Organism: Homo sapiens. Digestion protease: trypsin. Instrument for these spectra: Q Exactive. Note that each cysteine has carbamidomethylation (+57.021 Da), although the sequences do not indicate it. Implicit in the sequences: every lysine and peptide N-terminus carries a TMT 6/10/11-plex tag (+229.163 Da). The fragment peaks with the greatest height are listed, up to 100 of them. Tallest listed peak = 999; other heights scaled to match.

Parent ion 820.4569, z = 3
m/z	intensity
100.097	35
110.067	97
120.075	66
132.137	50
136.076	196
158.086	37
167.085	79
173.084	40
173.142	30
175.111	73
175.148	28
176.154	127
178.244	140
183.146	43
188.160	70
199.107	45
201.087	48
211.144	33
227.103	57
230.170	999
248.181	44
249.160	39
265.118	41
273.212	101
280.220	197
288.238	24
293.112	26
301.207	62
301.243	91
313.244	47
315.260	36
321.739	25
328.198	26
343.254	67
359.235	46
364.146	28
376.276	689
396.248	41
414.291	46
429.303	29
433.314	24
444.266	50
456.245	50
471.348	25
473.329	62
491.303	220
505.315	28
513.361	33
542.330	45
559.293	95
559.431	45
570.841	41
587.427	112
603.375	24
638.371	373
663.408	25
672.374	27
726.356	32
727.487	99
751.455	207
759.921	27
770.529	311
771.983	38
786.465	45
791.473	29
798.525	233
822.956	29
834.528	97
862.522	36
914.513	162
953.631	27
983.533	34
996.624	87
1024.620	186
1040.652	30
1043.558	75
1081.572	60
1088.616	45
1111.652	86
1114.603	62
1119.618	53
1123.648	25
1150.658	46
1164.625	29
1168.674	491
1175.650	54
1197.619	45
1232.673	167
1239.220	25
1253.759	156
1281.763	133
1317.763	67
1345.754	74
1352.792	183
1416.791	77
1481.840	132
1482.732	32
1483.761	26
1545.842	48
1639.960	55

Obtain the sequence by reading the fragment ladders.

A precursor at m/z 820.4569 with charge 3+ means a neutral mass of 2458.349 Da.

The y series is read from the C-terminus and starts from water plus a proton (19.018):
y1 376.276: +357.258 = K(+229.16)
y2 491.303: +115.027 = D
y3 638.371: +147.068 = F
y4 751.455: +113.084 = L/I
y5 914.513: +163.058 = Y
y6 1043.558: +129.045 = E
y7 1114.603: +71.045 = A
Delta (MH+ - last y): 1344.75 = an unread stretch

The b-ion series, read from the N-terminus, with a start of 1.007 (one proton):
b1 587.427: +586.420 = K(+229.16) with the terminal +229.16
b? 862.522: +275.095 = a mass that would fit M(+15.99) + Q
b? 1088.616: +226.094 = a mass that would fit E + P
b? 1175.650: +87.034 = S
b? 1232.673: +57.023 = G
b? 1345.754: +113.081 = L/I
b? 1416.791: +71.037 = A
b? 1545.842: +129.051 = E

Reading, N- to C-terminus: K<275.095><226.094>SGLAEYLFDK (unresolved stretches are given as masses). Leu and Ile weigh the same, so both are written L.

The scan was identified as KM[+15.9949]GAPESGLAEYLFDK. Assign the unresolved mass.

Gap 275.095 -> M[+15.9949]GA (275.094)
Gap 226.094 -> PE (226.095)
The whole peptide comes to 2458.339 Da, against 2458.349 measured.

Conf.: firm
What each peak is: Imm-Y at 136.076; cleaved tag at 230.170; y1+ at 376.276; b3++ at 396.248; y2+ at 491.303; a1+ at 559.431; b1+ at 587.427; y3+ at 638.371; b3-CH4SO+ at 727.487; y4+ at 751.455; b4-CH4SO+ at 798.525; a4+ at 834.528; b4+ at 862.522; y5+ at 914.513; b6-CH4SO+ at 1024.620; y6+ at 1043.558; b6+ at 1088.616; b7-CH4SO+ at 1111.652; y7+ at 1114.603; b8-CH4SO+ at 1168.674; b7+ at 1175.650; b8+ at 1232.673; b9-CH4SO+ at 1281.763; a9+ at 1317.763; b9+ at 1345.754; b10-CH4SO+ at 1352.792; b10+ at 1416.791; b11-CH4SO+ at 1481.840; y11-NH3+ at 1483.761; b11+ at 1545.842